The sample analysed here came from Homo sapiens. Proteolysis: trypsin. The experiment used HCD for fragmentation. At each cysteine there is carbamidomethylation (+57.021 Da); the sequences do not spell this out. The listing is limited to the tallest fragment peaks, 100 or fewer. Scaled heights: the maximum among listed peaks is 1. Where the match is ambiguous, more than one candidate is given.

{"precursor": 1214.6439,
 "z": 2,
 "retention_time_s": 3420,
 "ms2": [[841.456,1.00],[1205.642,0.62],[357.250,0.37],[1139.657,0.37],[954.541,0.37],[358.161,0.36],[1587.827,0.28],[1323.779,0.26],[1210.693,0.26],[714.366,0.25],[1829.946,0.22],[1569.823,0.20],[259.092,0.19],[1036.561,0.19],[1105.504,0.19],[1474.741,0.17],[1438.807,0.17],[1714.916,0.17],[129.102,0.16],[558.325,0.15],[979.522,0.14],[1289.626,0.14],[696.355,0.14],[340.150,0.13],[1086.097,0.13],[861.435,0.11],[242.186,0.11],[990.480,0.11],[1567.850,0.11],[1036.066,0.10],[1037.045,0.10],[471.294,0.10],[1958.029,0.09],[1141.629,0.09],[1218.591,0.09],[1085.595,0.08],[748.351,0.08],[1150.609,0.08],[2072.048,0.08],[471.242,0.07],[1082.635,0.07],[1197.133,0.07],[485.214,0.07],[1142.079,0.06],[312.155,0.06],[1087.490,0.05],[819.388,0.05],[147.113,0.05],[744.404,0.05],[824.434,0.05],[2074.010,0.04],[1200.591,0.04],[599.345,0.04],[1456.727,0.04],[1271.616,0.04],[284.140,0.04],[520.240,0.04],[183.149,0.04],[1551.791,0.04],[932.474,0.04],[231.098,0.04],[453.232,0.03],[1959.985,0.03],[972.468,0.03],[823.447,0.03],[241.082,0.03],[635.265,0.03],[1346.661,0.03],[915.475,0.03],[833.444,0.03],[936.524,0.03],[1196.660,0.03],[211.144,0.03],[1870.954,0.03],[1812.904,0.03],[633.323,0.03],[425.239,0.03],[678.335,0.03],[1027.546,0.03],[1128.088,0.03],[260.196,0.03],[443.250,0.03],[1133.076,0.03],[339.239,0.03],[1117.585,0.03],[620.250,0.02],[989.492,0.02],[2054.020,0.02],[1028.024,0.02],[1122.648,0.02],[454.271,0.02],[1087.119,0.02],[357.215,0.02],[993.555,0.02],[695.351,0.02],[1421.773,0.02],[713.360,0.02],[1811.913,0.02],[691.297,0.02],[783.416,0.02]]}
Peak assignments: {"147.113": "y1", "260.196": "y2", "357.250": "y3", "471.294": "y4", "558.325": "y5", "744.404": "y6", "841.456": "y7", "954.541": "y8", "1082.635": "y9", "1139.657": "y10", "1210.693": "y11", "1323.779": "y12", "1438.807": "y13", "1567.850": "y14", "1714.916": "y15", "1829.946": "y16", "915.475": "y16^2", "979.522": "y17^2", "1036.066": "y18^2", "1085.595": "y19^2", "259.092": "b2", "358.161": "b3", "471.242": "b4", "599.345": "b5", "714.366": "b6", "861.435": "b7", "990.480": "b8", "1105.504": "b9", "1218.591": "b10", "1289.626": "b11", "1474.741": "b13", "1587.827": "b14", "1870.954": "b16", "2072.048": "b18", "129.102": "y1-18", "242.186": "y2-18", "339.239": "y3-18", "454.271": "y4-17", "823.447": "y7-18", "824.434": "y7-17", "936.524": "y8-18", "1421.773": "y13-17", "1812.904": "y16-17", "1027.546": "y18-17^2", "241.082": "b2-18", "340.150": "b3-18", "453.232": "b4-18", "696.355": "b6-18", "972.468": "b8-18", "1087.490": "b9-18", "1271.616": "b11-18", "1456.727": "b13-18", "1569.823": "b14-18", "2054.020": "b18-18", "1133.076": "b20-17^2", "231.098": "a2", "443.250": "a4", "833.444": "a7", "1205.642": "prec-18^2", "183.149": "internal LP-28", "211.144": "internal LP", "284.140": "internal PW", "357.215": "internal LKD", "485.214": "internal PWSN", "520.240": "internal KDFE", "695.351": "internal PWSNPL", "1036.561": "y18^2 iso1", "1086.097": "y19^2 iso1"}
Peptide: EEVLKDFEDLAGKLPWSNPLK
P(correct): 99%
Mods: none
Error: +1.9 ppm
Share of listed intensity explained: 87%
Source protein: tRNA (guanine(6)-N(2))-methyltransferase THUMP3 (THUMPD3, Q9BV44)
Precursor neutral mass: 2427.273 Da
Order taken from the database: none